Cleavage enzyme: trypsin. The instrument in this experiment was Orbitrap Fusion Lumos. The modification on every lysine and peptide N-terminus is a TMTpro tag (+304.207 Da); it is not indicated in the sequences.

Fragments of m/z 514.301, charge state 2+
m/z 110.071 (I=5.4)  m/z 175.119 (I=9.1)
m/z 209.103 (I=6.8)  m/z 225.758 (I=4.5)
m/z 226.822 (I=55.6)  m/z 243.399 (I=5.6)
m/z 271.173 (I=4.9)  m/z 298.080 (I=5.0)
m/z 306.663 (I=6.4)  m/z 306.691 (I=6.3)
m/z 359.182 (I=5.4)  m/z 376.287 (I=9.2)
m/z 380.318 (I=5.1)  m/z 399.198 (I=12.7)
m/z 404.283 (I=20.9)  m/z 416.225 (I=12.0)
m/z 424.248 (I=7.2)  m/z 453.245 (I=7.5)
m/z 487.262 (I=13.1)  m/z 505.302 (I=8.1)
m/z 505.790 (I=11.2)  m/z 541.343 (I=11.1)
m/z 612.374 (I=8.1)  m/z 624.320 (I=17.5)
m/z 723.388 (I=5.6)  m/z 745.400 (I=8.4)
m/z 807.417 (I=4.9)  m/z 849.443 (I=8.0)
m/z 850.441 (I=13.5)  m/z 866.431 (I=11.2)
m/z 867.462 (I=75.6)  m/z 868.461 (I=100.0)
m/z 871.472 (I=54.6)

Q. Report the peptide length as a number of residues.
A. The peptide has 7 residues.

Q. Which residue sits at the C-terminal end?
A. Arginine (R).

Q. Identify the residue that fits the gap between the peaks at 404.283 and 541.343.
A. They sit 137.060 apart, and that matches histidine (H) (residue mass 137.059).

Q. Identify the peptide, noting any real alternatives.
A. VHAPSGR, 95%

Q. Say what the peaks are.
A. y1 +R = 175.119, y4 +PSG = 416.225, y5 +A = 487.262, y6 +H = 624.320, b1 +V = 404.283, b2 +H = 541.343, b3 +A = 612.374, y4-NH3 = 399.198, a1 = 376.287, prec-H2O++ = 505.302, prec-NH3++ = 505.790, H immonium = 110.071

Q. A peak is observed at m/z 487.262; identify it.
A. At m/z 487.262 the ion is y5, which denotes the last 5 residues (APSGR), charge 1+.